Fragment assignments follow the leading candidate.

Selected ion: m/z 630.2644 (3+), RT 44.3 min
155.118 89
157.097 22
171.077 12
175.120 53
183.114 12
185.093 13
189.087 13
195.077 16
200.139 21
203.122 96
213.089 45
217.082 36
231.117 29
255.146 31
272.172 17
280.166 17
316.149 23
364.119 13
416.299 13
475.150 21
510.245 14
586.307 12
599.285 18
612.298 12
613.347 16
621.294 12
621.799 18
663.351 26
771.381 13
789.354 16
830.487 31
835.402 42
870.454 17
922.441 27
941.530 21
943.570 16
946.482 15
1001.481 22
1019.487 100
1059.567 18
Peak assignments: 203.122 = a2, 231.117 = b2, 364.119 = internal SEM[Oxidation], 510.245 = y10^2, 663.351 = y6, 835.402 = y8, 922.441 = y9, 1001.481 = y10-H2O, 1019.487 = y10
Shortlist:
1. VMESEM[Oxidation]M[Oxidation]PSGDGQTMVK (fairly high)
Modifications: oxidation on M6 and oxidation on M7; Chemical formula: C74H125N19O30S4; Theoretical neutral mass: 1887.7723 Da; Intensity explained: 35%; Neutral mass: 1887.771 Da

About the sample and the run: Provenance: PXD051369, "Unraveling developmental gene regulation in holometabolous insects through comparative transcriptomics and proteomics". The biological material was derived from Bombyx mori. The sample: material: whole animal; time: pupa, day 3 post-pupation; stage: pupa. The proteins had been digested by trypsin. Precursors were fragmented using HCD; instrument: Orbitrap Exploris 480.